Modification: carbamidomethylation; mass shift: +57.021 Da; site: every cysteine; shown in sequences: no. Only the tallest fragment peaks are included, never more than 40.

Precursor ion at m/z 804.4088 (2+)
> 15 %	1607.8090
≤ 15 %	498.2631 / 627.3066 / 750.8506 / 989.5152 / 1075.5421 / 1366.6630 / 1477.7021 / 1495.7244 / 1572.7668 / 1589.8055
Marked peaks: 1607.8090 prec | 1366.6630 y11 | 1075.5421 y8 | 1477.7021 y12-NH3 | 627.3066 y5 | 498.2631 y4
What it could be:
1) IQSGFSFK(hib)EHVDK, probability 35%
Neutral mass: 1606.803 Da

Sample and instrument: The sample was obtained from Mus musculus. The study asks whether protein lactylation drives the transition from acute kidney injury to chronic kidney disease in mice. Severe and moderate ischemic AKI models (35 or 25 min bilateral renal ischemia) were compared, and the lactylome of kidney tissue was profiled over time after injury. The protein sample was treated with trypsin for digestion. Instrument for these spectra: timsTOF Pro. The peak lists were processed by MaxQuant, which moves fragments of known charge to their 1+ m/z.